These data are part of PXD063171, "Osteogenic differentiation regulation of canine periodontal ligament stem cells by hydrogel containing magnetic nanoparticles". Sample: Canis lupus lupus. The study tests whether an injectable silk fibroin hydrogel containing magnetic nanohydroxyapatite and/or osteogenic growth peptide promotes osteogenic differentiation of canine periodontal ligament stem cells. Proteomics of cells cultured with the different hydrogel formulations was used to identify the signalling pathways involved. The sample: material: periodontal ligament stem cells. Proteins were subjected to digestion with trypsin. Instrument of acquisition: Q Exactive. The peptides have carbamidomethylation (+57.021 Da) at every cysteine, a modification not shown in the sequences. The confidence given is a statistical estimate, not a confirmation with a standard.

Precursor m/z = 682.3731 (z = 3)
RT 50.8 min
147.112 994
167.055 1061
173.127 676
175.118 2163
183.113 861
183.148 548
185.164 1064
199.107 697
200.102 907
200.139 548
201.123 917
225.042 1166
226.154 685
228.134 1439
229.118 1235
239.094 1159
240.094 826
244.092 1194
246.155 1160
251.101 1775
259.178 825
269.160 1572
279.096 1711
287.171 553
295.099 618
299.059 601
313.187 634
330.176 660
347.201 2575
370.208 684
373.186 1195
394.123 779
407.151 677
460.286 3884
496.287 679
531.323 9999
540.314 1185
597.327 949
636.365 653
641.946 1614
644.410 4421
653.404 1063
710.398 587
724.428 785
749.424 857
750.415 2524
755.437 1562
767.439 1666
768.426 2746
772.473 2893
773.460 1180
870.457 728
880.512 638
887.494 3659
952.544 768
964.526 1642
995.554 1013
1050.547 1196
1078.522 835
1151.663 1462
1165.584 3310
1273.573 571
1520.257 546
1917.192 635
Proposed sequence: LNPK(carb)TGLIDYDQLALTAR
Confidence in the match: 90%
Theoretical neutral mass: 2044.0953 Da; Mass error: +1.1 ppm; Intensity explained: 67%; Bond coverage: 14 of 17; Residues whose order the peaks leave open: L1-N2, P3-K4, G6-L7
Identified fragments: 175.118 -> y1, 246.155 -> y2, 347.201 -> y3, 460.286 -> y4, 531.323 -> y5, 644.410 -> y6, 772.473 -> y7, 887.494 -> y8, 1050.547 -> y9, 1165.584 -> y10, 228.134 -> b2, 496.287 -> b4, 597.327 -> b5, 767.439 -> b7, 880.512 -> b8, 995.554 -> b9, 330.176 -> y3-NH3, 755.437 -> y7-NH3, 870.457 -> y8-NH3, 749.424 -> b7-H2O, 750.415 -> b7-NH3, 200.139 -> a2, 201.123 -> int(ID-CO), 229.118 -> int(ID), 244.092 -> int(DQ), 251.101 -> int(DY-CO), 269.160 -> int(PK(carb)), 279.096 -> int(DY), 313.187 -> int(QLA), 370.208 -> int(PK(carb)T), 394.123 -> int(DYD), 540.314 -> int(PK(carb)TGL)